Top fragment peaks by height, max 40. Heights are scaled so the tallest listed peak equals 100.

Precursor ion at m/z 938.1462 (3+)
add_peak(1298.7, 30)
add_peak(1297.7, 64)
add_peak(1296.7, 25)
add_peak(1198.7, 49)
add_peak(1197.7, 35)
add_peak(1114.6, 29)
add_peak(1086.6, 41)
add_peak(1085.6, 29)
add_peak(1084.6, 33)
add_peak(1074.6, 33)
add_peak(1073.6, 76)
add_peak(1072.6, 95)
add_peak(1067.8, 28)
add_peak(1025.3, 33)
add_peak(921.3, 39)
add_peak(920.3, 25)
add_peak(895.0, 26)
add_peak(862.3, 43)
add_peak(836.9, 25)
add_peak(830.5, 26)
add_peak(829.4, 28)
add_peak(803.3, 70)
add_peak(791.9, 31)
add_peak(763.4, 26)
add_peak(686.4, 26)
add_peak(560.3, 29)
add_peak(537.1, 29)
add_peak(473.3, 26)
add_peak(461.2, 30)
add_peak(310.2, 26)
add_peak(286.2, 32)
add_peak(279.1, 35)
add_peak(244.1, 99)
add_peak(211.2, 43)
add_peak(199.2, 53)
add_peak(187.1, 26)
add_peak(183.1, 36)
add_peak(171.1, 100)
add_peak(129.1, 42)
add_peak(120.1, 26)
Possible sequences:
- VVSMDEN[Deamidated]FHPLNELIPLVYIQDPK via the M+1 peak (40%)
- VVSMDENFHPLN[Deamidated]ELIPLVYIQDPK via the M+1 peak (35%)
- VVSMDEN[Deamidated]FHPLN[Deamidated]ELIPLVYIQDPK (15%)
- another sequence or form (10%)
From protein: Alpha-2-macroglobulin (A2M, P01023)
Position in protein: 148-171
Protein's organism: Homo sapiens
Peak identities (best match): 244.1 (y2), 763.4 (y6), 1072.6 (y9), 537.1 (y9(2+)), 199.2 (b2), 286.2 (b3), 1025.3 (b18(2+)), 129.1 (y1-H2O), 836.9 (y21-H2O(3+)), 171.1 (a2), 120.1 (F immonium), 1073.6 (y9 isotope)

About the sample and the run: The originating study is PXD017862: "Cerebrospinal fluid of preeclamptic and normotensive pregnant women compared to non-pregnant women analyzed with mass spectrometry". Sample origin: Homo sapiens. Sample details: material: cerebrospinal fluid; clinical group: non-pregnant. Digestion: trypsin. Data were collected with HCD fragmentation on Orbitrap Fusion Lumos. Fragment masses are of low resolution, good to about 0.5 m/z.